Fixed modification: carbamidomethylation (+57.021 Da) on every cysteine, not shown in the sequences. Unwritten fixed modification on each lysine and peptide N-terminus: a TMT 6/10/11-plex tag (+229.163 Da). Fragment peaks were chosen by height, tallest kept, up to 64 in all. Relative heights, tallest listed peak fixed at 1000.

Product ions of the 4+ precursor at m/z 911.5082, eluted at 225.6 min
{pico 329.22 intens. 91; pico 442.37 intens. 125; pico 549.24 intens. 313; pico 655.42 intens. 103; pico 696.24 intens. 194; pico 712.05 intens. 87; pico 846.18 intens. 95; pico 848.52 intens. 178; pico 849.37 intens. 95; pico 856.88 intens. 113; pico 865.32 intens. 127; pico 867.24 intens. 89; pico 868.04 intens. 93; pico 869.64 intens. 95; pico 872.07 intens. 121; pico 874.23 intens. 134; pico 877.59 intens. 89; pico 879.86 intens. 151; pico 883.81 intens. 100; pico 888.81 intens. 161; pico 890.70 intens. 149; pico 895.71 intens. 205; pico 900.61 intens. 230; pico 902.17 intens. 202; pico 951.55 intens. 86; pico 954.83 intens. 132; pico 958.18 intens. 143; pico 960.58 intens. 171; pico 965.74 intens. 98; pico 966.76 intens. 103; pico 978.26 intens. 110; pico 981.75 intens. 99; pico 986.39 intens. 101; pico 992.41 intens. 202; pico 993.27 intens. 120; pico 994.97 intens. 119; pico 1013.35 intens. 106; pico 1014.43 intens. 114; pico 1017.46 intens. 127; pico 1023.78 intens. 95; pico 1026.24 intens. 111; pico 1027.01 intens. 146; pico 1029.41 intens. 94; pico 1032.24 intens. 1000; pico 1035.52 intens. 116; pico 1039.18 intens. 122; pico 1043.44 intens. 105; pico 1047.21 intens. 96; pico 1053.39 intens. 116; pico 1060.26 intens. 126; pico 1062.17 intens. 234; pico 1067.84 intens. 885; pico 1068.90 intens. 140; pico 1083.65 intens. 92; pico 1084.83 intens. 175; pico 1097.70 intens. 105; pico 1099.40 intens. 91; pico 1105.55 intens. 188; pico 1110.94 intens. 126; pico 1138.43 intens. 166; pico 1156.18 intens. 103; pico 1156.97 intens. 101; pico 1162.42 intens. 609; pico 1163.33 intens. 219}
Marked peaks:
ion	m/z
y4	549.24
y17^2+	966.76
y18^2+	1032.24
y20^2+	1110.94
y27^3+	1067.84
b1	329.22
b2	442.37
b6	895.71
b8^2+	655.42
b9^2+	712.05
b14^2+	965.74
b6-H2O	877.59
Sequence: VIPELNGKLTGMAFRVPTPN[+0.9840]VSVVDLTCR
Match probability: 60%
Could also be: VIPELNGKLTGMAFRVPTPNVSVVDLTCR as its M+1 isotope (confidence 20%); VIPELN[+0.9840]GKLTGMAFRVPTPNVSVVDLTCR (confidence 5%)
Observed mass: 3642.004 Da

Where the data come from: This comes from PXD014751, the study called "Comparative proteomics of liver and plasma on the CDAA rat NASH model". organism=Rattus norvegicus. Sample conditions: strain: Han Wistar (RjHan:WI); time: 12 weeks on diet; diet: CDAA and CSAA animals mixed in one TMT plex. Cleavage enzyme: trypsin. The instrument was Orbitrap Fusion Lumos, and the fragmentation method was CID. Fragment masses are of low resolution, good to about 0.5 m/z.